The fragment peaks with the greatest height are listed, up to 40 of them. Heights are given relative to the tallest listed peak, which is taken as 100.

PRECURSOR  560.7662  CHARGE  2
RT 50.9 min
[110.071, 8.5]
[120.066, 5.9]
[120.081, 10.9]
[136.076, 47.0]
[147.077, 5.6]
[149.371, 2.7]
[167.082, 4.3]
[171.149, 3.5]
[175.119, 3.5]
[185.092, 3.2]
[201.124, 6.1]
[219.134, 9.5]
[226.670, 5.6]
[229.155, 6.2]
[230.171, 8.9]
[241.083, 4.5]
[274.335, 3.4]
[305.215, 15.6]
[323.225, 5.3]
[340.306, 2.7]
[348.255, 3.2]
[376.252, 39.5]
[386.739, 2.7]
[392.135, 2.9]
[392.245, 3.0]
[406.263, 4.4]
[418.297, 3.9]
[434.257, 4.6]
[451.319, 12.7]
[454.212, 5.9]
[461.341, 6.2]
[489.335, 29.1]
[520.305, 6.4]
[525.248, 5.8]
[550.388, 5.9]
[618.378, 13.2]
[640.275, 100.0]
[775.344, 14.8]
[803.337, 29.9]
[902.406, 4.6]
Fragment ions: y_1 (120.07), y_2 (219.13), b_1 (454.21), b_2 (525.25), b_3 (640.28), b_4 (803.34), b_5 (902.41), y_2-H2O (201.12), a_4 (775.34), Imm-Y (136.08), cleaved tag (305.22)
Plausible peptides:
- [TMTpro]-C[Methylthio]ADYVVT [confident, 99%]
Modifications: a TMTpro tag on the N-terminus and methylthio (MMTS) blocking on C1
Error: -7.7 ppm
Intensity explained: 53%
Cleavages seen: 6 of 6
From protein: Phosphoserine aminotransferase (PSAT1, Q9Y617)
Taxon: Homo sapiens
Measured neutral mass: 1119.518 Da

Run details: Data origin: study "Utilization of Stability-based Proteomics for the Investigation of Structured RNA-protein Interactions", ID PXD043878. The sample was obtained from Homo sapiens. The proteins had been digested by trypsin. Run on Orbitrap Exploris 480, fragmented with HCD.